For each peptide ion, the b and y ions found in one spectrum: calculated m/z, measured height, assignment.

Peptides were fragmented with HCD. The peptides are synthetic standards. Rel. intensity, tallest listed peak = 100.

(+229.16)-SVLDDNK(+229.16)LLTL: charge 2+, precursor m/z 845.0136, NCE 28
1) 317.202=12 [b1]
2) 416.271=13 [b2]
3) 529.355=10 [b3]
4) 615.858=14 [b7++]
5) 644.382=32 [b4]
6) 672.400=50 [b8++]
7) 728.942=100 [b9++]
8) 759.409=32 [b5]
9) 779.466=64 [b10++]
10) 816.576=3 [y5]
11) 873.452=3 [b6]
12) 930.619=28 [y6]
13) 1045.646=17 [y7]
14) 1160.672=5 [y8]
15) 1273.756=6 [y9]
16) 1372.825=4 [y10]

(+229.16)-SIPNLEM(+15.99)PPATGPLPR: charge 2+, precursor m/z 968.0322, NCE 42
1) 175.119=4 [y1]
2) 272.172=7 [y2]
3) 317.202=100 [b1]
4) 430.286=35 [b2]
5) 482.309=4 [y4]
6) 539.330=11 [y5]
7) 640.378=3 [y6]
8) 641.382=8 [b4]
9) 711.415=1 [y7]
10) 754.466=5 [b5]
11) 808.468=3 [y8]
12) 883.509=6 [b6]
13) 905.520=15 [y9]

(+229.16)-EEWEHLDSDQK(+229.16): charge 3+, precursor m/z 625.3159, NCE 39
1) 359.213=15 [b1]
2) 376.276=29 [y1]
3) 470.722=63 [b5++]
4) 488.255=49 [b2]
5) 504.334=47 [y2]
6) 527.264=4 [b6++]
7) 536.285=5 [y7++]
8) 584.777=14 [b7++]
9) 619.361=10 [y3]
10) 628.293=1 [b8++]
11) 674.335=39 [b3]
12) 685.807=4 [b9++]
13) 706.393=26 [y4]
14) 803.377=100 [b4]
15) 821.420=35 [y5]
16) 934.504=12 [y6]
17) 940.436=7 [b5]
18) 1071.563=1 [y7]

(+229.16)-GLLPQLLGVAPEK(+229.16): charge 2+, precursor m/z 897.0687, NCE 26
1) 287.192=3 [b1]
2) 376.276=14 [y1]
3) 400.276=19 [b2]
4) 513.360=100 [b3]
5) 602.371=57 [y3]
6) 610.413=2 [b4]
7) 640.892=7 [y10++]
8) 673.408=35 [y4]
9) 697.434=3 [y11++]
10) 738.471=9 [b5]
11) 772.477=6 [y5]
12) 829.498=32 [y6]
13) 851.555=18 [b6]
14) 942.582=18 [y7]
15) 964.639=27 [b7]
16) 1021.661=8 [b8]
17) 1055.666=6 [y8]
18) 1120.729=23 [b9]
19) 1183.725=2 [y9]
20) 1191.766=31 [b10]
21) 1280.778=75 [y10]
22) 1393.862=8 [y11]
23) 1417.862=8 [b12]
24) 1506.946=2 [y12]

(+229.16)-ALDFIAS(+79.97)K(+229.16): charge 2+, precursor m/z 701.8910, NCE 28
1) 301.207=31 [b1]
2) 376.276=54 [y1]
3) 414.291=22 [b2]
4) 529.318=100 [b3]
5) 543.274=4 [y2]
6) 614.311=4 [y3]
7) 676.387=24 [b4]
8) 789.471=24 [b5]
9) 860.508=10 [b6]
10) 874.464=12 [y5]

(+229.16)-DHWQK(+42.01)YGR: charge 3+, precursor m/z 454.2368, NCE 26
1) 175.119=3 [y1]
2) 232.140=8 [y2]
3) 241.632=9 [b2++]
4) 283.158=3 [y4++]
5) 334.671=21 [b3++]
6) 345.197=15 [b1]
7) 347.188=4 [y5++]
8) 395.204=29 [y3]
9) 398.701=22 [b4++]
10) 440.227=28 [y6++]
11) 482.256=100 [b2]
12) 483.753=17 [b5++]
13) 508.757=3 [y7++]
14) 565.309=53 [y4]
15) 593.796=2 [b7++]
16) 668.335=10 [b3]
17) 693.368=43 [y5]
18) 796.394=4 [b4]
19) 879.447=7 [y6]

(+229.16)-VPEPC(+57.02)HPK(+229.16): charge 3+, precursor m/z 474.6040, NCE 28
1) 237.168=7 [y2++]
2) 305.697=12 [y3++]
3) 329.239=9 [b1]
4) 376.276=5 [y1]
5) 385.713=1 [y4++]
6) 434.239=20 [y5++]
7) 473.328=100 [y2]
8) 547.287=6 [y7++]
9) 555.334=31 [b3]
10) 610.387=6 [y3]
11) 652.387=2 [b4]
12) 812.417=29 [b5]
13) 949.476=2 [b6]

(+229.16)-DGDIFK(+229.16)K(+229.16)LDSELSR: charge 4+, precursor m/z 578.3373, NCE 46
1) 175.119=76 [y1]
2) 262.151=9 [y2]
3) 345.197=25 [b1]
4) 375.235=35 [y3]
5) 402.219=7 [b2]
6) 497.976=6 [b7+++]
7) 504.278=6 [y4]
8) 517.246=95 [b3]
9) 535.671=4 [b8+++]
10) 561.006=3 [y10+++]
11) 567.832=12 [b6++]
12) 574.013=27 [b9+++]
13) 588.843=3 [y8++]
14) 591.310=100 [y5]
15) 598.701=7 [y11+++]
16) 603.024=6 [b10+++]
17) 630.330=20 [b4]
18) 637.043=19 [y12+++]
19) 646.038=18 [b11+++]
20) 656.051=4 [y13+++]
21) 706.337=17 [y6]
22) 712.743=12 [b13+++]
23) 777.398=10 [b5]
24) 819.421=14 [y7]